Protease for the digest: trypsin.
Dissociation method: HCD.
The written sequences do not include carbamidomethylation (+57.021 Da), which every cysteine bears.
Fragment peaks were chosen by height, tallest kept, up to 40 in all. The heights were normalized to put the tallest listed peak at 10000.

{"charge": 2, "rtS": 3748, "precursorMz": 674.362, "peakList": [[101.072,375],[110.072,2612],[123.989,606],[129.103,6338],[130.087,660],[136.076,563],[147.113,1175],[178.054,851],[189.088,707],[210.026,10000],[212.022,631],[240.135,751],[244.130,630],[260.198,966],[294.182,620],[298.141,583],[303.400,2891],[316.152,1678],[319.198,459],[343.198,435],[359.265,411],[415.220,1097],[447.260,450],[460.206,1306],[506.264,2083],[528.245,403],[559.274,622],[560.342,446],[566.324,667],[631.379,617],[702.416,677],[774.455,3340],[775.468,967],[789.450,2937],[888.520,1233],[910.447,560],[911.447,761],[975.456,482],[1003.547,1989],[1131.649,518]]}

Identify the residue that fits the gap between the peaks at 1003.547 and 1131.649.
Spacing 128.102 -> lysine (K), residue mass 128.095.

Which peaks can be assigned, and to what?
ion	m/z
y_1 +K	147.11
y_3 +TA	319.20
y_4 +Q	447.26
y_5 +L	560.34
y_6 +A	631.38
y_7 +A	702.42
y_8 +S	789.45
y_9 +V	888.52
y_10 +D	1003.55
y_11 +K	1131.65
y_11 2+	566.32
b_4	460.21
b_5 +V	559.27
y_1-H2O	129.10
y_1-NH3	130.09
y_7-NH3 2+	343.20
b_10-H2O 2+	506.26
a_2	189.09
Imm-Q	101.07

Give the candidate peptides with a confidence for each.
1. SEKDVSAALQTAK	very strong

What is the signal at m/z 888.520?
mz=888.520; ion=y_9; description=the last 9 residues (VSAALQTAK), charge 1+

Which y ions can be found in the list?
y1, y3, y4, y5, y6, y7, y8, y9, y10 and y11.